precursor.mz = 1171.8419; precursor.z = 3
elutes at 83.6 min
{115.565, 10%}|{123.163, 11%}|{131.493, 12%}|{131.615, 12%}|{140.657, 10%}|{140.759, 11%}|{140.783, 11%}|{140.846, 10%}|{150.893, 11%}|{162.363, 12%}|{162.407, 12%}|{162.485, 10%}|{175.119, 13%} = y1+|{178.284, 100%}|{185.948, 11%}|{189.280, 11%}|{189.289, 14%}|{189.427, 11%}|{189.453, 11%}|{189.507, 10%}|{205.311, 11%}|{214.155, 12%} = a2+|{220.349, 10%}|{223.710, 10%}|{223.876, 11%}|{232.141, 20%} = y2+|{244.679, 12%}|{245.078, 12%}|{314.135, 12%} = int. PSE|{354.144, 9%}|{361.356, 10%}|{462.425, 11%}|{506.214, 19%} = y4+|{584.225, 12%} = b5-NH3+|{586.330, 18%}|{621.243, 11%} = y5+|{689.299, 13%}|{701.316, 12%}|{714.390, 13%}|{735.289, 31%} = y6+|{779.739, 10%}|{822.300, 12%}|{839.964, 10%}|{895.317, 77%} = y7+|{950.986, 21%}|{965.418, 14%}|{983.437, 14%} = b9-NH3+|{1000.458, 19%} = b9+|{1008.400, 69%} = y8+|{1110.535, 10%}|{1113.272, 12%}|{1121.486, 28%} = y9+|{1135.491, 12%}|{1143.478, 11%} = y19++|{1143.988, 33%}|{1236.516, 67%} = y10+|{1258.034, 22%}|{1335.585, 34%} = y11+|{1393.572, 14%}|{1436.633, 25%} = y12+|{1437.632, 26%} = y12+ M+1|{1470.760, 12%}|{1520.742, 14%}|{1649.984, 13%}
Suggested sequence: QLDDEVAQTPMPSEYQNMTVDILC(+57.02)NDC(+57.02)NGR
ID confidence: fairly high
Monoisotopic mass: 3512.4953 Da
Mass error: +2.5 ppm
Source protein: RING finger and CHY zinc finger domain-containing protein 1 (RCHY1, Q96PM5)
Organism: Homo sapiens
Measured neutral mass: 3512.504 Da

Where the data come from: This one is from Homo sapiens. Experimental condition: strain: U2OS; material: cells; genotype: overexpression of TMEM55B-GFP; extract: GFP immunoprecipitation, gel bands. Digestion protease: trypsin. Setup: Orbitrap Fusion Lumos, HCD.